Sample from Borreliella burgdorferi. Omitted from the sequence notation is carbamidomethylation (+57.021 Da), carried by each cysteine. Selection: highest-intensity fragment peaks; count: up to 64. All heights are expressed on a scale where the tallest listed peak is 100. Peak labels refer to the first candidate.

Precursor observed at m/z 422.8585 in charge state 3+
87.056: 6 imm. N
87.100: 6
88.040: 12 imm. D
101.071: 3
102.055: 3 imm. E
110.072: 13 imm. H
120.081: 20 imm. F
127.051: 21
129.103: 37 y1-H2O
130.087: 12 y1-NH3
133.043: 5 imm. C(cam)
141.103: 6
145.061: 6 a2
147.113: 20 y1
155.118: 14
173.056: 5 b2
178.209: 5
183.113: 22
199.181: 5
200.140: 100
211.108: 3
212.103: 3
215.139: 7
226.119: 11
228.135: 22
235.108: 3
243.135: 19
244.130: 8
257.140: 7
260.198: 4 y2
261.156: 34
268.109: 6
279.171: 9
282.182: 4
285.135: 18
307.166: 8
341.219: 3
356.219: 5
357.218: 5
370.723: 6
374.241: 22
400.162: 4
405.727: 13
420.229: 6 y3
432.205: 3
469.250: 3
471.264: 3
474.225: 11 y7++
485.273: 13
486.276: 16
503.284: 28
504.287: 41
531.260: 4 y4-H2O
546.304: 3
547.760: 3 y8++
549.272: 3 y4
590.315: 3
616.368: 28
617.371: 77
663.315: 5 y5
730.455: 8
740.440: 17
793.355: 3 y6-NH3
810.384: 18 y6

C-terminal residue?
Lysine (K).

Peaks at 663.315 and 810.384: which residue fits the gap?
The two peaks differ by 147.069; this matches phenylalanine (F), residue mass 147.068.

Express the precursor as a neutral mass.
1265.554 Da; that is (m/z − 1.00728) times 3.

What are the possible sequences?
#1 GDFHFNECIK (prob. 99%)

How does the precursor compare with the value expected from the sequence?
A theoretical m/z of 422.8572 puts the error at +3.0 ppm.